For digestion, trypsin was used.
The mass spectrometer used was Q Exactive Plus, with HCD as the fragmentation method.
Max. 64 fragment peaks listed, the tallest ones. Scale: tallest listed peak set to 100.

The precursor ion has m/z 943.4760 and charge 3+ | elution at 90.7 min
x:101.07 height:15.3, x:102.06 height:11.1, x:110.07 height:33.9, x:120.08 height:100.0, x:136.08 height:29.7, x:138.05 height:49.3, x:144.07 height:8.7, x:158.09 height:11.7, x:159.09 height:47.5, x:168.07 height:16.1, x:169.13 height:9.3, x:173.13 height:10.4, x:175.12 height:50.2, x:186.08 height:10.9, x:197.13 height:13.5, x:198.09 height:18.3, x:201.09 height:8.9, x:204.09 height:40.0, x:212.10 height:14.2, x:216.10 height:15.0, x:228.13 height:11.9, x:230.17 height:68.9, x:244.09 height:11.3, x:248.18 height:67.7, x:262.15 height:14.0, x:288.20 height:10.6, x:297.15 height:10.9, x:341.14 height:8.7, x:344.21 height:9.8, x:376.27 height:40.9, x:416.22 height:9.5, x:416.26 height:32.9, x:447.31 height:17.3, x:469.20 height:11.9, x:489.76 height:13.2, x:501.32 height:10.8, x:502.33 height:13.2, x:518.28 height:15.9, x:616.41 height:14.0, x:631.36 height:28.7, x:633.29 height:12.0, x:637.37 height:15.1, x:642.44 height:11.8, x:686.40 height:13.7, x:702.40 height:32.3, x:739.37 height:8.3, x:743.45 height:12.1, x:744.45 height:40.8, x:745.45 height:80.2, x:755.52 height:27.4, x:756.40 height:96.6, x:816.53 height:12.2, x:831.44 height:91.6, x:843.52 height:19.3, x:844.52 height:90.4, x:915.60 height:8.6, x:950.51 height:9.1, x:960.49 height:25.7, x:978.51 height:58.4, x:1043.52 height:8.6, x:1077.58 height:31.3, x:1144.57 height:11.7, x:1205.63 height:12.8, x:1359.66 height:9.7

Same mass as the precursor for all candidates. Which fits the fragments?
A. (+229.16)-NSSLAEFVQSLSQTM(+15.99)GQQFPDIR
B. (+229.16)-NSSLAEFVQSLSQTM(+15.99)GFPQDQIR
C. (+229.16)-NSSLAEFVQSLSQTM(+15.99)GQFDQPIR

B

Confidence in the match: near certain
Assigned peaks:
immonium Q: 101.07
immonium E: 102.06
immonium F: 120.08
y(1)-NH3: 158.09
y(1): 175.12
whole tag: 230.17
y(2): 288.20
PQD internal: 341.14
b(1): 344.21
y(3): 416.26
PQDQ internal: 469.20
b(3): 518.28
b(4): 631.36
b(5): 702.40
y(6)-NH3: 739.37
y(6): 756.40
b(6): 831.44
a(7): 950.51
y(8): 960.49
b(7): 978.51
y(9)-CH4SO: 1043.52
b(8): 1077.58
y(10)-CH4SO: 1144.57
b(9): 1205.63
y(12)-CH4SO: 1359.66